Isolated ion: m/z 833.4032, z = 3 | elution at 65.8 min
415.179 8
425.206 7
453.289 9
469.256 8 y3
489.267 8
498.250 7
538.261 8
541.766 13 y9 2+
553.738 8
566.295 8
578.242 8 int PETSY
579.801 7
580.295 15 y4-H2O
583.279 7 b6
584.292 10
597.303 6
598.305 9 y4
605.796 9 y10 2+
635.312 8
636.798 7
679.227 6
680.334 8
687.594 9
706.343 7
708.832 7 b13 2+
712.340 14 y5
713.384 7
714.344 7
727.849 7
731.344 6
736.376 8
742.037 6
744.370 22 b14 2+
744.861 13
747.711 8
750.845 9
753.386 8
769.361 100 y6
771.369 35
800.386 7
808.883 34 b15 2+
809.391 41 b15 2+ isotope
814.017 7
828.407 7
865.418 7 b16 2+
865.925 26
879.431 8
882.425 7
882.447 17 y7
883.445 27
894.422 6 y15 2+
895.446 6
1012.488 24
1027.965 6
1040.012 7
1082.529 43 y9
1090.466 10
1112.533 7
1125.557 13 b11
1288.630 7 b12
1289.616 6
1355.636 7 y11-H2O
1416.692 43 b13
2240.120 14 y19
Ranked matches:
1. SGNPNLKPETSYQAEIGNEFFR - 0.99
Mods: none | Error: +0.2 ppm | Matched intensity: 53% | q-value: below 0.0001 | Precursor neutral mass: 2497.188 Da

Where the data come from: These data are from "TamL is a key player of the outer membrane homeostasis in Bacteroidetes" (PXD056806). Source species: Flavobacterium johnsoniae. Sample details: medium: CYE medium. The sample was digested using trypsin. Instrument: timsTOF Pro.